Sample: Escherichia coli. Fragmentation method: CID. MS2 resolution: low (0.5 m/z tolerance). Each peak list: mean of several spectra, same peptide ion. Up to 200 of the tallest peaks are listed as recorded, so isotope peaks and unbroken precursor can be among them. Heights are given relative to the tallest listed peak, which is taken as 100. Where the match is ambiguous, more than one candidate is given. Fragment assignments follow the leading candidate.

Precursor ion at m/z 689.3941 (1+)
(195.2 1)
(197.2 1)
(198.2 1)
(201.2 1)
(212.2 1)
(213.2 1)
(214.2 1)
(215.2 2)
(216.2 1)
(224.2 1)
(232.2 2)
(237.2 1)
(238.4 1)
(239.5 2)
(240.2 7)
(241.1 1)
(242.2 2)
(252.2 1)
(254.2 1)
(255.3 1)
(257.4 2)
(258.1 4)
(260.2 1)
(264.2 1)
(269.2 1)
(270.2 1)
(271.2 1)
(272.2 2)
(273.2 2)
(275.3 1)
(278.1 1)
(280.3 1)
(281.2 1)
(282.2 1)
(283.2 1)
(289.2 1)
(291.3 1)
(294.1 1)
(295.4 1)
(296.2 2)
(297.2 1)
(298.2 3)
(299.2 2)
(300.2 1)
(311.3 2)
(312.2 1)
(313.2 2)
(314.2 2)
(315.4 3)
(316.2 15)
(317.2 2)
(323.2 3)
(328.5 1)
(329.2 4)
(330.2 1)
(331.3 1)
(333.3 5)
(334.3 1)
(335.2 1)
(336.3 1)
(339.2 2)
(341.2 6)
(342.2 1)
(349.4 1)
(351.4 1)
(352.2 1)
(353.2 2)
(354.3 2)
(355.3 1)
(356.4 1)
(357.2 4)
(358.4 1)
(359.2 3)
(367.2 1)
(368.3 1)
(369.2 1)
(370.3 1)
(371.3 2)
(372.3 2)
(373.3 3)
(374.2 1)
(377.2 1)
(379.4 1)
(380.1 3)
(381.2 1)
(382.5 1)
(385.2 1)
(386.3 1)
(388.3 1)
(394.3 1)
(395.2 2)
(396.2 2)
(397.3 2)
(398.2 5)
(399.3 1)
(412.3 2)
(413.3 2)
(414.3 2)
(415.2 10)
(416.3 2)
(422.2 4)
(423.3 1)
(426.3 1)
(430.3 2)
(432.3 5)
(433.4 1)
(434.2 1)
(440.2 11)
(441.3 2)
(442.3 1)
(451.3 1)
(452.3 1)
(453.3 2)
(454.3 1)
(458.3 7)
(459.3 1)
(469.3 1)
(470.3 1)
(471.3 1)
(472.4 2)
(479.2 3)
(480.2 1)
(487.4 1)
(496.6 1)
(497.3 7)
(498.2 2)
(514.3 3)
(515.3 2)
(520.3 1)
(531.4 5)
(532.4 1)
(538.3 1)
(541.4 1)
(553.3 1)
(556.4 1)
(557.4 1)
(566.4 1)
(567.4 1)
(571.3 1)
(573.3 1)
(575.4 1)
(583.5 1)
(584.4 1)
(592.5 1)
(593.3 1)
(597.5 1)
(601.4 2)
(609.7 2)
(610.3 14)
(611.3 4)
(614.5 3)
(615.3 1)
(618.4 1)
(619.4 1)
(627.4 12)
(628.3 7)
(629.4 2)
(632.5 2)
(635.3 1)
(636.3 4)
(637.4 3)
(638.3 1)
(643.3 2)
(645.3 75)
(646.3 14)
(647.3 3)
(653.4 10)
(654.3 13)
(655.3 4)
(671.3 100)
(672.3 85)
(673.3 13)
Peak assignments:
m/z 316.2: y3-17
m/z 440.2: b5-18
m/z 671.3: parent-18
m/z 441.3: b5-18 iso1
Best hit: GTVVTGR
Confidence: 0.99
Lower-ranked matches: none
Calculated monoisotopic mass: 688.3868 Da